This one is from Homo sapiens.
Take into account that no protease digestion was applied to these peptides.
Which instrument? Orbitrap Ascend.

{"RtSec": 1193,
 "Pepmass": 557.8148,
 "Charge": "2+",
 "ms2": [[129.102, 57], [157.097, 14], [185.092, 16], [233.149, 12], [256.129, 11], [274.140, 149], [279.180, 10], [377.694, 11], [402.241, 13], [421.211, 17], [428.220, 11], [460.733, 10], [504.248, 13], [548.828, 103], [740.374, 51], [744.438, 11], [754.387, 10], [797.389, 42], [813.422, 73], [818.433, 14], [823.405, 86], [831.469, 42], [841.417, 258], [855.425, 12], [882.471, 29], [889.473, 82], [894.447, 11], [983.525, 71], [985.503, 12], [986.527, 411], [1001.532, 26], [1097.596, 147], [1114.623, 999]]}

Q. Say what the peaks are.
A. {"y(2)": 233.149, "b(3)-H2O": 279.180, "y(7)": 818.433, "b(8)": 882.471, "y(8)": 889.473, "b(9)": 983.525, "y(9)": 986.527, "prec": 1114.623}

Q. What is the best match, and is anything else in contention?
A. KPAERTQATL (confidence 99%)

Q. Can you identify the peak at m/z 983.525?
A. At m/z 983.525 the ion is b(9), which denotes the first 9 residues (KPAERTQAT), charge 1+.